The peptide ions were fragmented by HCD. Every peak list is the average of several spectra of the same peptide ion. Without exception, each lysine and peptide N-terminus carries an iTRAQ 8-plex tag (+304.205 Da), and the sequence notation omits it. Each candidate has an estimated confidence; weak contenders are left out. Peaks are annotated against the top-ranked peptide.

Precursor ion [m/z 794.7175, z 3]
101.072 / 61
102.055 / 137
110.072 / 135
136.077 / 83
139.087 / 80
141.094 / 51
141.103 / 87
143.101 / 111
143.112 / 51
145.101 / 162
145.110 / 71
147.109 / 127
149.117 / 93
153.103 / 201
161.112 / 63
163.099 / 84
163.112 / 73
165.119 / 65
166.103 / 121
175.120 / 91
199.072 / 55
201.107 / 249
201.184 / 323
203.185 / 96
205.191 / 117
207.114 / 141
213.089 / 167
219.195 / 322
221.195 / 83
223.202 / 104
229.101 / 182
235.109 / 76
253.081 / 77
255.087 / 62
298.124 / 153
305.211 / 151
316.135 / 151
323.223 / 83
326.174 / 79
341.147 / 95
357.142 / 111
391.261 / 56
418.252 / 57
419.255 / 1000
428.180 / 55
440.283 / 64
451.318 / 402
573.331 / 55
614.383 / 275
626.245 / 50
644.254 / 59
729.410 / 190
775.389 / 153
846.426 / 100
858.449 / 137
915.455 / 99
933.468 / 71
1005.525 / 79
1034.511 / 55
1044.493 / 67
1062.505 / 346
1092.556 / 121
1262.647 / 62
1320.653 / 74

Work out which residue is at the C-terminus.
The residue is lysine (K).

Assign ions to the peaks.
102.055: E immonium, 136.077: Y immonium, 298.124: int PMS-H2O, 305.211: cleaved tag, 316.135: int PMS, 357.142: int PGSD, 391.261: a1, 419.255: b1, 428.180: int PGSDA, 451.318: y1, 573.331: b3, 614.383: y2, 729.410: y3, 775.389: b5, 846.426: b6, 858.449: y4, 915.455: b7-H2O, 933.468: b7, 1005.525: y5, 1034.511: a8, 1044.493: b8-H2O, 1062.505: b8, 1092.556: y6, 1320.653: y8

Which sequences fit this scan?
* NPGSDASEPMSFEDYK (very high, 99%)

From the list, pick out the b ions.
b1, b3, b5, b6, b7 and b8.

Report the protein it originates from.
Periplasmic nitrate reductase (napA, P33937), residues 315 to 330.

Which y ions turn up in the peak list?
y1, y2, y3, y4, y5, y6 and y8.

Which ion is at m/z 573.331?
The peak at m/z 573.331 is the ion b3, which here means the first 3 residues (NPG), charge 1+.